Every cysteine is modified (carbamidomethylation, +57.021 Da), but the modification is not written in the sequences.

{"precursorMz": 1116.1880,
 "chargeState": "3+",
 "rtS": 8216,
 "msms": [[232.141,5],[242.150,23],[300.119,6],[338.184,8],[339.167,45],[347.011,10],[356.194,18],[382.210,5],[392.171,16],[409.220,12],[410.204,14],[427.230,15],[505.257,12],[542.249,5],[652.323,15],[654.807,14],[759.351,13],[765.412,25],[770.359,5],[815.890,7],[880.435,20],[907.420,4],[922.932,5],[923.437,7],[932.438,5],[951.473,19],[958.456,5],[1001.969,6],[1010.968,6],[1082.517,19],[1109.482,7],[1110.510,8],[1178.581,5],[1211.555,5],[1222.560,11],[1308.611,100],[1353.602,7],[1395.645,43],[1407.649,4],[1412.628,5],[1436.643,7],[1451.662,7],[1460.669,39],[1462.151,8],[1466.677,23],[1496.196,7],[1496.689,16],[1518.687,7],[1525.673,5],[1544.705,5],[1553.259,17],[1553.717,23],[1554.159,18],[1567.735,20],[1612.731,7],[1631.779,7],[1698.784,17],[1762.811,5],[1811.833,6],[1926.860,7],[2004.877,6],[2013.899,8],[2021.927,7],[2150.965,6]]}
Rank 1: QLNAPSDIEVEHSDIMTASPEMADLFICGR
How sure: 0.99
Modifications: only the fixed ones
Formula: C141H224N38O50S3
Mass error: +3.2 ppm
Precursor neutral mass: 3345.542 Da
Order not shown by the fragments: Q1-L2, P5-E11, G29-R30
Annotation:
  1308.611 y11
  339.167 b3-NH3
  1395.645 y12
  1460.669 y26^2
  765.412 y6
  1466.677 y13
  242.150 b2
  1567.735 y14
  880.435 y7
  1082.517 y9
  951.473 y8
  356.194 b3
  1698.784 y15
  1496.689 y27^2 13C
  392.171 y3
  427.230 b4
  652.323 y5
  654.807 y11^2
  410.204 b4-NH3
  759.351 b14-H2O^2
  409.220 b4-H2O
  505.257 y4
  2013.899 y18
  1110.510 precursor-NH3^3
  338.184 b3-H2O
  1451.662 y26-H2O^2
  2021.927 b19-NH3
  1496.196 y27^2
  1926.860 y17
  1518.687 b14-NH3
  815.890 b15-H2O^2
  1631.779 b15-NH3
  1811.833 y16
  300.119 int(PSD)
  1010.968 b19-H2O^2
  2150.965 y19
  1211.555 y10
  232.141 y2
  1544.705 y28-NH3^2
  1412.628 b26-H2O^2
  932.438 b17-NH3^2
  542.249 int(PSDIE)
  1178.581 b11-H2O
  1762.811 b16-NH3

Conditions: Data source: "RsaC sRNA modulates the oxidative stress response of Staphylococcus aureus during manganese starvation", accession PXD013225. Organism of origin: Staphylococcus aureus. Sample details: material: cytoplasmic proteins; method: label-free nanoLC-MS/MS. Protease for the digest: trypsin.